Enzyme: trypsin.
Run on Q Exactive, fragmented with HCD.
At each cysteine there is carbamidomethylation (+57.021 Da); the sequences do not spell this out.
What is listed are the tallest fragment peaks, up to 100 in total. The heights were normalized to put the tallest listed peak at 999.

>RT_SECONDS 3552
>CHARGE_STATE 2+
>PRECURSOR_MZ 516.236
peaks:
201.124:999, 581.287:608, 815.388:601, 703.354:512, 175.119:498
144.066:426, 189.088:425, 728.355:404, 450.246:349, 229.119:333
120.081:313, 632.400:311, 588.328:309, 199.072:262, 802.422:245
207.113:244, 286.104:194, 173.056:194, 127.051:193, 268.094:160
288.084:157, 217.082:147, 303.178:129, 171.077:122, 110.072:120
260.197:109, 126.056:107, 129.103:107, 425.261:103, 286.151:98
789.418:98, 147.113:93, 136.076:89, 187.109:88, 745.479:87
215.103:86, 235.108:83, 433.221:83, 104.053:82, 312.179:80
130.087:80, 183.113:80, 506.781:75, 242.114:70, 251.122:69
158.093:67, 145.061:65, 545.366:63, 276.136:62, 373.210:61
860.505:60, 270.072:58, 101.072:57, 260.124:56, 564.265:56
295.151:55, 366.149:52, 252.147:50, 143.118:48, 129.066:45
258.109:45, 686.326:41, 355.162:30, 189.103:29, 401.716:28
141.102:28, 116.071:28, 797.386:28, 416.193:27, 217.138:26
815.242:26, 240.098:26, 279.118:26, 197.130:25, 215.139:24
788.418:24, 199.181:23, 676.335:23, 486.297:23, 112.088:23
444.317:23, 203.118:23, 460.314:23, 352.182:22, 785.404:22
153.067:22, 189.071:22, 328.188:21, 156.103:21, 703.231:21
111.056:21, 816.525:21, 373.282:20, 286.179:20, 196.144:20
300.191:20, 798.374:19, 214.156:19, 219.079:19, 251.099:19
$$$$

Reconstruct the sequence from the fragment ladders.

A precursor at m/z 516.236 with charge 2+ means a neutral mass of 1030.457 Da.

Reading from the C-terminal end, the y series starts at water plus a proton (19.018):
y1 175.119: +156.101 = R
y2 303.178: +128.059 = Q
y3 450.246: +147.068 = F
y4 581.287: +131.041 = M
y5 728.355: +147.068 = F
y6 815.388: +87.033 = S
MH+ exceeds the last y ion by 216.08, corresponding to a gap (could be D + T, or E + S, in either order)

The steps fix <gap 216.08>SFMFQR, where a mass stands for residues that they leave open.

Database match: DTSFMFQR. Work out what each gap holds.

DT accounts for the 216.08 gap (calc. 216.075).
Peptide mass: 1030.454 Da (calculated).

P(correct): 99%
Annotation: 101.072: imm Q, 104.053: imm M, 112.088: imm R-NH3, 120.081: imm F, 158.093: y1-NH3, 175.119: y1, 189.088: a2, 199.072: b2-H2O, 217.082: b2, 286.104: b3-H2O, 286.151: y2-NH3, 303.178: y2, 366.149: int(SFM), 433.221: y3-NH3, 450.246: y3, 564.265: y4-NH3, 581.287: y4, 728.355: y5, 815.388: y6